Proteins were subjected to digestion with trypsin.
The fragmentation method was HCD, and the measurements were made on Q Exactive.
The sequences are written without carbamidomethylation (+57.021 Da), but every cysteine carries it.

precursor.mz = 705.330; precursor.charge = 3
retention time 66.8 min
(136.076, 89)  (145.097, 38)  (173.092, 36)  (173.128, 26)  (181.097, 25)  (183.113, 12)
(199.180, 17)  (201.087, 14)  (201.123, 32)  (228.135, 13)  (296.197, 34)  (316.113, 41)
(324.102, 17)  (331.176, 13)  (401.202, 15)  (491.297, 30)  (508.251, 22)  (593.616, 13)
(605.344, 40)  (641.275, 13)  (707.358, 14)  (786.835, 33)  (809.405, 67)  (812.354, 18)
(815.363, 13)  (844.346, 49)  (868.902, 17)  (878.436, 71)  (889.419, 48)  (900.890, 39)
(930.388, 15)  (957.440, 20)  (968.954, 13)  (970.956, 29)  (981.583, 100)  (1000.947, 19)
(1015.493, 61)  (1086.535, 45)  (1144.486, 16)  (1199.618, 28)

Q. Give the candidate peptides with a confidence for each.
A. LSLLDGAYHDVDSSEM[Oxidation]AFK - near certain

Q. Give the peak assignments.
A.
mz,ion
136.076,Imm-Y
844.346,y15++
900.890,y16++
296.197,b3-H2O
786.835,y14++
201.123,b2
173.128,a2
957.440,y17++
1000.947,y18++
812.354,y15-CH4SO++
1144.486,y10
930.388,y8
815.363,y7
641.275,y11++
968.954,y18-CH4SO++
183.113,y3++

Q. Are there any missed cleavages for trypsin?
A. None were missed.

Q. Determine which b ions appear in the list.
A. b2.